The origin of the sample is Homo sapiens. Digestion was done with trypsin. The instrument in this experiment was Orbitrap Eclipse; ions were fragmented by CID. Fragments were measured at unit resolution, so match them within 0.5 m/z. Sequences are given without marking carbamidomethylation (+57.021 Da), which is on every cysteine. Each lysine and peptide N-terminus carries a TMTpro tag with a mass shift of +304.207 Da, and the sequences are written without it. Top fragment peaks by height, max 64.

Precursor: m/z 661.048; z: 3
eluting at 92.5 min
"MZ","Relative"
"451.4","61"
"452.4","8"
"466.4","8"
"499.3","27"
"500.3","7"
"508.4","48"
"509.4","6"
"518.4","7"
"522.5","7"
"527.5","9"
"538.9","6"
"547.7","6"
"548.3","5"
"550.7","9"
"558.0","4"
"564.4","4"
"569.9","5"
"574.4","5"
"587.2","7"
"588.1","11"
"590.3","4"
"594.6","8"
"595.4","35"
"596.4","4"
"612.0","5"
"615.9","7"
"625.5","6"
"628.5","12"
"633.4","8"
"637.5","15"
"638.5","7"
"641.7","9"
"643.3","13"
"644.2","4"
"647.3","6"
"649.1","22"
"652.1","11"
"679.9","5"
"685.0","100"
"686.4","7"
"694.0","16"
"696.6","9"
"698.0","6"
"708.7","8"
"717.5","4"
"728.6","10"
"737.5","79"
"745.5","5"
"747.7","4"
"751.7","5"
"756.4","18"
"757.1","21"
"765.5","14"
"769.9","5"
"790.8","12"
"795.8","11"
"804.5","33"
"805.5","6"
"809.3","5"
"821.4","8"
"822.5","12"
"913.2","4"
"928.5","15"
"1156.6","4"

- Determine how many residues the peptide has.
  Number of residues: 12.

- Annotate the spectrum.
  y1 (451.4) | y2 (508.4) | y3 (595.4) | y4 (708.7) | y7^2 (527.5) | y11^2 (765.5) | b5 (928.5) | b8^2 (637.5) | b9^2 (694.0) | b10^2 (737.5) | y9-18^2 (633.4) | b8-18^2 (628.5) | b9-18^2 (685.0) | b10-18^2 (728.6) | y2 iso1 (509.4) | y3 iso1 (596.4)

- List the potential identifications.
  FVFETPFTLSGK (prob. 0.99)

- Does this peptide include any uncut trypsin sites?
  No site was missed.

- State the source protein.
  Dedicator of cytokinesis protein 10 (DOCK10, Q96BY6), residues 1977 to 1988.